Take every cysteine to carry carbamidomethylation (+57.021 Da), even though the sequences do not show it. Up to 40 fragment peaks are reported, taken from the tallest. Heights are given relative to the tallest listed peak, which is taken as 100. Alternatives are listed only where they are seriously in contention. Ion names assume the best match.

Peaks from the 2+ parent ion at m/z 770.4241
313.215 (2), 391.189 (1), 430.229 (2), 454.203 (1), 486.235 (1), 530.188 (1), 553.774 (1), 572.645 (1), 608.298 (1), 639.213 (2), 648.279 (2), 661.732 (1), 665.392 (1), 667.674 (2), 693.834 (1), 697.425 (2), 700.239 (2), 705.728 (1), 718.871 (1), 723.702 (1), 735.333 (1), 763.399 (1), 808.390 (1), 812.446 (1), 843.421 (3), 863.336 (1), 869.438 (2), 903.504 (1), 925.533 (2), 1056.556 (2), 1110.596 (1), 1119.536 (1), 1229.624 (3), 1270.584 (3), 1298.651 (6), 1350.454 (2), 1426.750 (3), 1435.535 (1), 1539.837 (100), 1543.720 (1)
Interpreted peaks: 430.229 (y4+), 843.421 (y8+), 1298.651 (y13+), 1426.750 (y14+), 697.425 (b7+), 925.533 (b9+), 1110.596 (b11+), 1539.837 (precursor+)
Proposed peptides:
  LKAGDVLEVGQPEGK [highly likely, 90%]
Formula: C67H114N18O23
Error: +2.1 ppm
Intensity explained: 72%
Bonds covered: 5 of 14
Residues the ladder does not order: A3-L7, E8-V9, G10-Q11, P12-K15

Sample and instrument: The sample originates from Flavobacterium johnsoniae. The digestion used trypsin. What were the spectra measured on? timsTOF Pro.